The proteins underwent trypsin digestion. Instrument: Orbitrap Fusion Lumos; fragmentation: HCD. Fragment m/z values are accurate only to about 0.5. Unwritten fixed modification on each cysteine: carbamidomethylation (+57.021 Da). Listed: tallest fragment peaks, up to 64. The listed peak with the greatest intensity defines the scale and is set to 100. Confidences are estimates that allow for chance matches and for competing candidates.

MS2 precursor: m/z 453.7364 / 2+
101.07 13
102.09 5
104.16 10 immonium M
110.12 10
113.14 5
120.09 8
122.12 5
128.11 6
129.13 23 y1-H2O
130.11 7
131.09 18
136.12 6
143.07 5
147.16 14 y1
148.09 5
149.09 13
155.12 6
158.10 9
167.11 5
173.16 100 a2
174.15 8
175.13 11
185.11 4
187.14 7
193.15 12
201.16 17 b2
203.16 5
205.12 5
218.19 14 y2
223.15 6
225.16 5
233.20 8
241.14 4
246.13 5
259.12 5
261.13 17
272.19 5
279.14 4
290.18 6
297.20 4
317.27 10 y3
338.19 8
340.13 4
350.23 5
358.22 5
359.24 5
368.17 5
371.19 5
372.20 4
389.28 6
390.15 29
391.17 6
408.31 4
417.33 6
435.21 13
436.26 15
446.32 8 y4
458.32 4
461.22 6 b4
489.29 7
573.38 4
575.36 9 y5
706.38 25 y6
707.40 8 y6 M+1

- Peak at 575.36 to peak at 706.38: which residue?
  The distance between the peaks is 131.02, which fits the residue mass of methionine (M), 131.04.

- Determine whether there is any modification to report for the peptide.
  Nope.

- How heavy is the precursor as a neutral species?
  905.458 Da, where the mass equals 2 times (m/z − 1.00728).

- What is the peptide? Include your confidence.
  1. TVMEEVAK [almost certain, 99%]